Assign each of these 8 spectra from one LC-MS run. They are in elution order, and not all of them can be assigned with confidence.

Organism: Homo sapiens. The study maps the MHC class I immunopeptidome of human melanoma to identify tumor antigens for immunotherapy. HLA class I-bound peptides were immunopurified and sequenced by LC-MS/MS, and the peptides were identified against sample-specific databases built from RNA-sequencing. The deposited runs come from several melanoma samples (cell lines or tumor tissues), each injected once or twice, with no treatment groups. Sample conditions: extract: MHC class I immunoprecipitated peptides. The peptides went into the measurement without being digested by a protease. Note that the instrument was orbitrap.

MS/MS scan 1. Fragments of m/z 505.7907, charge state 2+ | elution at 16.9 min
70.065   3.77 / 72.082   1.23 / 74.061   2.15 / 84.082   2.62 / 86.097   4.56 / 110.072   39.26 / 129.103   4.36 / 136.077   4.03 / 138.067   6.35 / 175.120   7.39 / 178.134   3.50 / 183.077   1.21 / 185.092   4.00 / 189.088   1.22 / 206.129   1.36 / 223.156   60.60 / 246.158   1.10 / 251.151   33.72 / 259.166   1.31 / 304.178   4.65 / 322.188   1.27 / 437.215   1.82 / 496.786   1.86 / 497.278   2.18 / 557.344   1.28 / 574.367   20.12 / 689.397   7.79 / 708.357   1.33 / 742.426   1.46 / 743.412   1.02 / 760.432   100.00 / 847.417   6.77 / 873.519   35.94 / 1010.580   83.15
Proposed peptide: HIADTKVAR
Estimated probability: 99%
Ions assigned: 72.082 -> imm. V; 74.061 -> imm. T; 84.082 -> imm. K-NH3; 86.097 -> imm. L/I; 110.072 -> imm. H; 175.120 -> y1; 223.156 -> a2; 246.158 -> y2; 251.151 -> b2; 304.178 -> b3-H2O; 322.188 -> b3; 437.215 -> b4; 496.786 -> precursor-H2O++; 497.278 -> precursor-NH3++; 557.344 -> y5-NH3; 574.367 -> y5; 689.397 -> y6; 742.426 -> y7-H2O; 743.412 -> y7-NH3; 760.432 -> y7; 873.519 -> y8; 1010.580 -> precursor

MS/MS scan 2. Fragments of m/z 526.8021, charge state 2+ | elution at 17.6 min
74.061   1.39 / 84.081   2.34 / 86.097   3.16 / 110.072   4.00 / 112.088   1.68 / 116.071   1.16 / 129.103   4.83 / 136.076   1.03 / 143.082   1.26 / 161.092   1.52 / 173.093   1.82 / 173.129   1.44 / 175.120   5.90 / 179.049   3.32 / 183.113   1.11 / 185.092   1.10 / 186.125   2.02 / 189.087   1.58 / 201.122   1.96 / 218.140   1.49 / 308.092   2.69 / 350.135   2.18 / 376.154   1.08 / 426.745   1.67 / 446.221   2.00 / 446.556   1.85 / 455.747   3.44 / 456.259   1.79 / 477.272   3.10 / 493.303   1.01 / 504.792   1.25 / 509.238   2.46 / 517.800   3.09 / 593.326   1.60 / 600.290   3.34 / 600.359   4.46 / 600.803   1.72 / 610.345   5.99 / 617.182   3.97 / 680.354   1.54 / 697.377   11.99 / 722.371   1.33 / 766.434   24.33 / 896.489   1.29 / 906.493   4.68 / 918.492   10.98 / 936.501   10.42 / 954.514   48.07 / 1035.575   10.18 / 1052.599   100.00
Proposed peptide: VTIEHARAR
Estimated probability: 90%
Ions assigned: 74.061 -> imm. T; 86.097 -> imm. L/I; 110.072 -> imm. H; 112.088 -> imm. R-NH3; 173.129 -> a2; 175.120 -> y1; 183.113 -> b2-H2O; 201.122 -> b2; 426.745 -> y7++; 456.259 -> y4-NH3; 477.272 -> y8++; 517.800 -> precursor-H2O++; 593.326 -> y5-NH3; 610.345 -> y5; 722.371 -> y6-NH3; 936.501 -> y8-NH3; 1052.599 -> precursor

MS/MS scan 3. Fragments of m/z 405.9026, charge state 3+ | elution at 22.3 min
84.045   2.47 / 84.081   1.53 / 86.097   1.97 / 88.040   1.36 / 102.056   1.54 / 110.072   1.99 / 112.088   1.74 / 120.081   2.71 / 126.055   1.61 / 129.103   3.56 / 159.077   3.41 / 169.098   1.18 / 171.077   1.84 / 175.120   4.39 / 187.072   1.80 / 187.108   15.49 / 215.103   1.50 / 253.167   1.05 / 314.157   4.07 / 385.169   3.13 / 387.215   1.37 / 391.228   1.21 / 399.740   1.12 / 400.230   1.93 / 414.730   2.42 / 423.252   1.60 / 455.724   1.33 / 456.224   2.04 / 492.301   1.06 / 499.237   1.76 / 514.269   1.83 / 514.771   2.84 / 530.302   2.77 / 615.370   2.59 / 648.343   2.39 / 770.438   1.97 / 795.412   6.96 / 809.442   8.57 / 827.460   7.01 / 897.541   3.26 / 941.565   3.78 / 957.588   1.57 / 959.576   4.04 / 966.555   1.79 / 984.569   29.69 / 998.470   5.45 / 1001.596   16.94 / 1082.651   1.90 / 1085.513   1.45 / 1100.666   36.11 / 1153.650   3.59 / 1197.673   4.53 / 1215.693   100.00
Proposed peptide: DVSVVRRTQR
Estimated probability: 85%
Ions assigned: 84.045 -> imm. Q-NH3; 88.040 -> a1; 112.088 -> imm. R-NH3; 175.120 -> y1; 187.108 -> a2; 215.103 -> b2; 399.740 -> y6-NH3++; 400.230 -> precursor-NH3+++; 492.301 -> y8-H2O++; 897.541 -> y7-NH3; 984.569 -> y8-NH3; 1001.596 -> y8; 1082.651 -> y9-H2O; 1100.666 -> y9; 1215.693 -> precursor

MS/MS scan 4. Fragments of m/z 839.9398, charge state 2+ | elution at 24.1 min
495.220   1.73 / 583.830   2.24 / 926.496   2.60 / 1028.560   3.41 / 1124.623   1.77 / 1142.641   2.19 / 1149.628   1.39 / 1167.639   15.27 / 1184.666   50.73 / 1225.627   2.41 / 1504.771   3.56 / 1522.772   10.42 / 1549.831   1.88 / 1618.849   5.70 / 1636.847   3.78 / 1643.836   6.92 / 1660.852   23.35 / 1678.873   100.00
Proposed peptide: EIHDPRSGRSGVVNR
Estimated probability: 60%
Ions assigned: 495.220 -> b4; 583.830 -> y11-H2O++; 1167.639 -> y11-NH3; 1184.666 -> y11; 1504.771 -> b14; 1549.831 -> y14; 1678.873 -> precursor

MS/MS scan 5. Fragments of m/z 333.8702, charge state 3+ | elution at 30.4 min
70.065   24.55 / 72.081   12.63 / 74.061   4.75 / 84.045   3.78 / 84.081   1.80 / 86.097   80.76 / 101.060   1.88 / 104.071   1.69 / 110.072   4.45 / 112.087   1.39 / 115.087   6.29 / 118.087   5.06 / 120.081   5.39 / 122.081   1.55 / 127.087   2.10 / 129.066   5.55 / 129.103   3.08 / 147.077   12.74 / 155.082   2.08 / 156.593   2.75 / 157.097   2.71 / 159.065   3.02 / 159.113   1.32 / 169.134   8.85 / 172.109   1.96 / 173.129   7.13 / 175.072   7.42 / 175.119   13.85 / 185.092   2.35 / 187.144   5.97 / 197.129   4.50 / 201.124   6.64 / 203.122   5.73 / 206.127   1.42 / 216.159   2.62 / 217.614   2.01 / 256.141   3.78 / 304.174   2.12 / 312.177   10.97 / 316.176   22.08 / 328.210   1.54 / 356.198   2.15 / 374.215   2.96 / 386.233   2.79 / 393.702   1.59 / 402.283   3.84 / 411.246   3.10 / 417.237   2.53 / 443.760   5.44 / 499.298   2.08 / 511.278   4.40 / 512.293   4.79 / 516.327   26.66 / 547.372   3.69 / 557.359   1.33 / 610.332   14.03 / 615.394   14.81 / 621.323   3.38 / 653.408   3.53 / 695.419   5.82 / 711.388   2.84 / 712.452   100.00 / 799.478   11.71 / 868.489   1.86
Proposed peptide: ISSPVNKVR
Estimated probability: 99%
Ions assigned: 70.065 -> imm. P; 72.081 -> imm. V; 84.081 -> imm. K-NH3; 86.097 -> imm. L/I; 112.087 -> imm. R-NH3; 147.077 -> int. SS-CO; 157.097 -> int. SP-CO; 169.134 -> int. PV-CO; 173.129 -> a2; 175.072 -> int. SS; 175.119 -> y1; 185.092 -> int. SP; 197.129 -> int. PV; 201.124 -> b2; 402.283 -> y3; 443.760 -> y8++; 499.298 -> y4-NH3; 516.327 -> y4; 615.394 -> y5; 695.419 -> y6-NH3; 712.452 -> y6; 799.478 -> y7

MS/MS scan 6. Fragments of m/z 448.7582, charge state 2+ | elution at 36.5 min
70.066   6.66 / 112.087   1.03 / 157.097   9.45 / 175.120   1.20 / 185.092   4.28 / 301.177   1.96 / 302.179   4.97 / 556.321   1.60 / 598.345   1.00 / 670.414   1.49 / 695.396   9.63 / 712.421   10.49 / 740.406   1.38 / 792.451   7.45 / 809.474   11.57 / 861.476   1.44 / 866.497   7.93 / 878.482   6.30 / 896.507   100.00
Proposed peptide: SPPNLRGR
Estimated probability: 90%
Ions assigned: 70.066 -> imm. P; 112.087 -> imm. R-NH3; 157.097 -> a2; 175.120 -> y1; 185.092 -> b2; 598.345 -> y5-NH3; 695.396 -> y6-NH3; 712.421 -> y6; 792.451 -> y7-NH3; 809.474 -> y7; 896.507 -> precursor

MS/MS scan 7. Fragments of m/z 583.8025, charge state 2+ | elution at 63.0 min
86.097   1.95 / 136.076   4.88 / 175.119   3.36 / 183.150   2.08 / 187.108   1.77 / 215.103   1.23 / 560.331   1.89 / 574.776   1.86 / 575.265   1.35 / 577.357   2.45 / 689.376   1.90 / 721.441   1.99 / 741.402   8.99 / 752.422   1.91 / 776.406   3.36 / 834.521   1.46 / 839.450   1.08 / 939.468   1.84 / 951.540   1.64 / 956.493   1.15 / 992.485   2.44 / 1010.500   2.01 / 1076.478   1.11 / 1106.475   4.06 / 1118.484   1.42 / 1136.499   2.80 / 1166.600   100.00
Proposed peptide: (-17.03)-QVYSEFVRR
Estimated probability: 90%
Ions assigned: 136.076 -> imm. Y; 175.119 -> y1; 560.331 -> y4-NH3; 577.357 -> y4; 689.376 -> y5-NH3; 776.406 -> y6-NH3; 939.468 -> y7-NH3; 956.493 -> y7; 992.485 -> b8; 1166.600 -> precursor

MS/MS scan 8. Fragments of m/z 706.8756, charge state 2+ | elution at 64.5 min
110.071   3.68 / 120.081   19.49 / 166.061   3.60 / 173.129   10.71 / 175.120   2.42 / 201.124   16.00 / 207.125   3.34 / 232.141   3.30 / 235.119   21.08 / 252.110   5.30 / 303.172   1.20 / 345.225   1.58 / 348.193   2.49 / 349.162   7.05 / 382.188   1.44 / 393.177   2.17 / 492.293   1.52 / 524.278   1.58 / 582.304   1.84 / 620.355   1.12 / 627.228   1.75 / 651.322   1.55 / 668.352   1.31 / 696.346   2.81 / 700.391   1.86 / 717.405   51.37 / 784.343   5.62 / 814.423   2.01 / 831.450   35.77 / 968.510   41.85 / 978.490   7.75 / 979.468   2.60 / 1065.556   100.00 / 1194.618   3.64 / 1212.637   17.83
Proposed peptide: SLFPHNPQFIGR
Estimated probability: 99%
Ions assigned: 110.071 -> imm. H; 120.081 -> imm. F; 173.129 -> a2; 175.120 -> y1; 201.124 -> b2; 207.125 -> int. PH-CO; 232.141 -> y2; 235.119 -> int. PH; 252.110 -> int. HN; 345.225 -> y3; 348.193 -> b3; 349.162 -> int. PHN; 382.188 -> int. FPH; 492.293 -> y4; 582.304 -> b5; 620.355 -> y5; 668.352 -> a6; 696.346 -> b6; 717.405 -> y6; 814.423 -> y7-NH3; 831.450 -> y7; 968.510 -> y8; 1065.556 -> y9; 1212.637 -> y10